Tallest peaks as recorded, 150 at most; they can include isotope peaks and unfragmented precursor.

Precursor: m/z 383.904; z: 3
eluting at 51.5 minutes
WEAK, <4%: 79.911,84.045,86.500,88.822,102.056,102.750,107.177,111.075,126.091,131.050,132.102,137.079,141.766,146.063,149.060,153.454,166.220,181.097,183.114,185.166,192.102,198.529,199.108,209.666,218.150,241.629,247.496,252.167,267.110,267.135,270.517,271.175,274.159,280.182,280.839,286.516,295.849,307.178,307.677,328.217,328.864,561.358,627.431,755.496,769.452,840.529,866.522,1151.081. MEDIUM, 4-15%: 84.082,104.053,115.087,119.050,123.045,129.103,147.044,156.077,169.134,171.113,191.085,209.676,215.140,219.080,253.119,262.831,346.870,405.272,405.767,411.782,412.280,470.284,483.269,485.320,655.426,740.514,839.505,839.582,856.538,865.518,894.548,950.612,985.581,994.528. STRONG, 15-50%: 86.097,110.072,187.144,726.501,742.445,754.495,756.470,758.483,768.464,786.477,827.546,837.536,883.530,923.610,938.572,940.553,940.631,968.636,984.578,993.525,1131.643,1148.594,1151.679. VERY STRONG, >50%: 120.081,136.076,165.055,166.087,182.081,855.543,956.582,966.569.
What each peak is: 182.081 (y1+), 655.426 (b5+), 328.217 (b5++), 754.495 (b6+), 855.543 (b7+), 968.636 (b8+), 837.536 (b7-H2O+), 950.612 (b8-H2O+), 627.431 (a5+), 726.501 (a6+), 827.546 (a7+), 940.631 (a8+), 84.045 (Imm-E-H2O), 84.082 (Imm-K-NH3), 86.097 (Imm-L/I), 102.056 (Imm-E), 136.076 (Imm-Y), 137.079 (Imm-Y isotope), 755.496 (b6+ isotope)
Top candidate: KRKELVTLY
Match confidence: confident, 99%
Chemical formula: C53H92N14O14
Calculated mass: 1148.6917 Da
Intensity explained: 33%
Bonds covered: 4 of 8
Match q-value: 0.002
Species: Homo sapiens
Measured neutral mass: 1148.690 Da
Order not shown by the fragments: K1-L5

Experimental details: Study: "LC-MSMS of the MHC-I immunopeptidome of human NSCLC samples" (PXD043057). This sample is of Homo sapiens origin. Sample conditions: material: lung tumor tissue; clinical group: non-small cell lung carcinoma; extract: MHC class I immunoprecipitation (W6/32), eluted peptides. The spectra come from peptides that were not subjected to protease digestion. Recorded on orbitrap.